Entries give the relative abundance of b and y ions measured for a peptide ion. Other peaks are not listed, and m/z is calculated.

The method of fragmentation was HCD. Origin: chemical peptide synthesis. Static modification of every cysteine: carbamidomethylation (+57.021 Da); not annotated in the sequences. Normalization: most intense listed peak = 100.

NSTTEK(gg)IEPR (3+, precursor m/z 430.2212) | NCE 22
272.172 (100) [y2+]
401.214 (83) [y3+]
514.298 (67) [y4+]
544.291 (67) [y8++]
587.807 (56) [y9++]
493.767 (37) [y7++]
378.722 (30) [y5++]
202.082 (27) [b2+]
443.243 (10) [y6++]
756.436 (7) [y5+]
775.358 (7) [b6+]
257.653 (6) [y4++]
388.183 (5) [b6++]
885.479 (5) [y6+]
533.220 (4) [b5+]
175.119 (3) [y1+]
136.589 (2) [y2++]
303.130 (2) [b3+]
444.725 (2) [b7++]
509.246 (2) [b8++]
888.442 (2) [b7+]
986.527 (2) [y7+]
201.111 (1) [y3++]

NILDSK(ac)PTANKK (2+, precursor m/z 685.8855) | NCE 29
1143.637 (100) [y10+]
228.134 (80) [b2+]
1030.553 (78) [y9+]
658.388 (75) [y6+]
572.322 (62) [y10++]
915.526 (36) [y8+]
341.218 (21) [b3+]
147.113 (17) [y1+]
628.864 (16) [y11++]
458.267 (14) [y8++]
828.494 (8) [y7+]
389.251 (7) [y3+]
456.245 (6) [b4+]
515.780 (6) [y9++]

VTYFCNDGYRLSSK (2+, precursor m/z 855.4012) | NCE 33
1199.547 (100) [y10+]
810.447 (85) [y7+]
1346.616 (73) [y11+]
1039.517 (56) [y9+]
673.812 (52) [y11++]
755.343 (51) [y12++]
805.867 (41) [y13++]
201.123 (34) [b2+]
1509.679 (31) [y12+]
600.277 (27) [y10++]
925.474 (24) [y8+]
234.145 (20) [y2+]
321.177 (16) [y3+]
364.187 (16) [b3+]
147.113 (15) [y1+]
590.362 (15) [y5+]
434.261 (12) [y4+]
511.255 (8) [b4+]
753.425 (6) [y6+]
1276.542 (5) [b10+]
900.356 (4) [b7+]
1476.658 (4) [b12+]
1610.727 (4) [y13+]
671.286 (2) [b5+]
1563.690 (2) [b13+]

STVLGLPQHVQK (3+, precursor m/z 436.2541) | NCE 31
736.410 (100) [y6+]
368.709 (79) [y6++]
189.087 (27) [b2+]
511.299 (25) [y4+]
906.516 (21) [y8+]
147.113 (12) [y1+]
510.303 (11) [y9++]
275.171 (7) [y2+]
374.240 (7) [y3+]
639.357 (7) [y5+]
288.155 (6) [b3+]
425.251 (6) [y7++]
849.494 (3) [y7+]
1019.600 (3) [y9+]

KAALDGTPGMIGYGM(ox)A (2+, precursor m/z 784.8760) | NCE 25
657.357 (100) [b7+]
1055.555 (98) [b11+]
294.112 (92) [y3+]
912.395 (92) [y9+]
514.197 (81) [y5+]
237.090 (46) [y2+]
627.281 (43) [y6+]
942.471 (43) [b10+]
1275.640 (34) [b13+]
457.175 (30) [y4+]
1112.577 (30) [b12+]
666.834 (29) [b14++]
499.287 (19) [b5+]
740.352 (15) [b15++]
556.792 (13) [b12++]
1332.662 (12) [b14+]
384.261 (9) [b4+]
638.324 (9) [b13++]
811.431 (6) [b9+]
758.321 (5) [y7+]
271.176 (4) [b3+]
528.281 (4) [b11++]
556.309 (4) [b6+]
200.139 (3) [b2+]

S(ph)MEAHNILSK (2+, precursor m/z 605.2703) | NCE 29
234.145 (100) [y2+]
782.452 (84) [y7+]
711.415 (60) [y6+]
147.113 (41) [y1+]
574.356 (33) [y5+]
911.495 (30) [y8+]
347.229 (29) [y3+]
521.771 (29) [y9++]
456.251 (26) [y8++]
391.730 (20) [y7++]
428.089 (16) [b3+]
863.312 (15) [b7+]
299.046 (12) [b2+]
976.396 (12) [b8+]
460.313 (11) [y4+]
356.211 (6) [y6++]
750.228 (6) [b6+]
636.185 (4) [b5+]
1063.428 (4) [b9+]

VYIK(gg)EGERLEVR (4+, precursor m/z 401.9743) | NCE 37
274.187 (100) [y2+]
494.265 (85) [y8++]
429.743 (74) [y7++]
615.333 (57) [y9++]
175.119 (46) [y1+]
516.314 (19) [y4+]
671.875 (17) [y10++]
263.139 (14) [b2+]
336.711 (14) [y5++]
403.230 (11) [y3+]
401.233 (3) [y6++]